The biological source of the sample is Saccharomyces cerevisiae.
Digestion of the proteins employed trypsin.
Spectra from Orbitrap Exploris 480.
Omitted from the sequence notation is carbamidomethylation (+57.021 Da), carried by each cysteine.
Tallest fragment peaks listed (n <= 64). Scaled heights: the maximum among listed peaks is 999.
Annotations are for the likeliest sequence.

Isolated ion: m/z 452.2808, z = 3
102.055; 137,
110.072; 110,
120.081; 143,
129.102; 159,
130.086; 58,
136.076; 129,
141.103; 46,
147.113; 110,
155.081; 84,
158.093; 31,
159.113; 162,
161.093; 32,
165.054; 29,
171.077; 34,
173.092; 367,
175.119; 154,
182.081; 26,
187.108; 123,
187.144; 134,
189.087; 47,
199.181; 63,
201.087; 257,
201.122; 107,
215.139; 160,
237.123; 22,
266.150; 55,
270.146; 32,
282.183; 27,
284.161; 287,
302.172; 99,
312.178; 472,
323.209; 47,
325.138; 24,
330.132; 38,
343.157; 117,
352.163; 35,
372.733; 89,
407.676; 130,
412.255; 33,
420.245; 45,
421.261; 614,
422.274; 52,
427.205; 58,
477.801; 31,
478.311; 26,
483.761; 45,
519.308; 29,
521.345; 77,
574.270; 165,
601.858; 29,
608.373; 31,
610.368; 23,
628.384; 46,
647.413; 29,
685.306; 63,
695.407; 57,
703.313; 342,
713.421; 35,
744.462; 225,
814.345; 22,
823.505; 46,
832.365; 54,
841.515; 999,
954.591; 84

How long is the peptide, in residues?
Peptide length = 13 residues.

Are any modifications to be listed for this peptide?
None to report.

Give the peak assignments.
y_1 at 147.113 | y_3^2 at 161.093 | y_4 at 420.245 | y_5 at 519.308 | y_6 at 647.413 | y_7 at 744.462 | y_7^2 at 372.733 | y_8 at 841.515 | y_8^2 at 421.261 | y_9 at 954.591 | y_9^2 at 477.801 | y_12^2 at 628.384 | b_2 at 187.108 | y_1-H2O at 129.102 | y_1-NH3 at 130.086 | y_8-H2O at 823.505 | y_8-H2O^2 at 412.255 | b_3-H2O at 270.146 | a_2 at 159.113 | internal-STL-H2O at 284.161 | internal-STL at 302.172 | internal-PPK at 323.209 | internal-PPKV at 422.274 | internal-PPKVV at 521.345 | internal-PPKVVS at 608.373

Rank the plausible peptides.
1. VSTLIPPKVVSSK - very high

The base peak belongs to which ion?
What appears at m/z 841.515 is y_8, namely the last 8 residues (PPKVVSSK), charge 1+.

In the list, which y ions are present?
y1, y3, y4, y5, y6, y7, y8, y9 and y12.

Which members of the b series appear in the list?
b2.

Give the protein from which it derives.
ATP synthase subunit f, mitochondrial (ATP17, Q06405), residues 7 to 19.